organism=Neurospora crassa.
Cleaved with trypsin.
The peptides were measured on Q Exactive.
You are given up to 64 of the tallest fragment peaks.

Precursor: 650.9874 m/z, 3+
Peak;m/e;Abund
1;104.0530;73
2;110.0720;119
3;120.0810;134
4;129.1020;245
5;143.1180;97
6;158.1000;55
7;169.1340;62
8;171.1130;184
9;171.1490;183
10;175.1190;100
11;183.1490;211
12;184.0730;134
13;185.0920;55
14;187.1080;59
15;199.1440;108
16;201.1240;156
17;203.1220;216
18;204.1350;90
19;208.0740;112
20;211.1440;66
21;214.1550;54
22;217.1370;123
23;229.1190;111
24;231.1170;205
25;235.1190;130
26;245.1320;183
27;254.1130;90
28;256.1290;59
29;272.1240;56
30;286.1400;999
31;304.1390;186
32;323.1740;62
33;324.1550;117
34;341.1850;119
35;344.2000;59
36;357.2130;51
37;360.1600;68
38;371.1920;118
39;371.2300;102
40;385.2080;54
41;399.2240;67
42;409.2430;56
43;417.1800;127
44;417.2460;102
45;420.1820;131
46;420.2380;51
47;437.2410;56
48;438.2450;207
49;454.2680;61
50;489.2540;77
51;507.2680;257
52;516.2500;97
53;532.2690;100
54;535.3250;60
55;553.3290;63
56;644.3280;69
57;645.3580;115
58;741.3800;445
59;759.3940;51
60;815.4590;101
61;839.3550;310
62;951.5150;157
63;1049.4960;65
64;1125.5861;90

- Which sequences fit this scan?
  LGDLMVVSSPIPHS[+79.9663]PHGK (prob. 0.99)

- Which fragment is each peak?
  286.14: b3, 741.38: y7-98, 839.36: y7, 507.27: y5-98, 129.10: y1-18, 203.12: int MV-28, 183.15: int PI-28, 438.25: y4, 231.12: int MV, 171.11: b2, 171.15: int VV-28, 245.13: int LM, 951.52: y9-98, 201.12: int DL-28, 420.18: y7^2, 235.12: int PH, 417.18: int GDLM, 217.14: int LM-28, 110.07: H immonium, 371.19: y7-98^2, 229.12: int DL, 199.14: int VV, 371.23: a4, 516.25: y9-18^2, 143.12: a2, 1125.59: y11-98, 254.11: int SSP-18, 204.14: y2, 104.05: M immonium, 644.33: y6-98, 360.16: int DLM, 399.22: b4, 211.14: int PI, 1049.50: y9, 344.20: int LMV, 187.11: y2-17, 272.12: int SSP, 185.09: int SP, 385.21: int SSPI, 420.24: y4-18

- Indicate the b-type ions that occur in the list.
  b2, b3 and b4.

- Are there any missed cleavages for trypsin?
  Zero missed sites.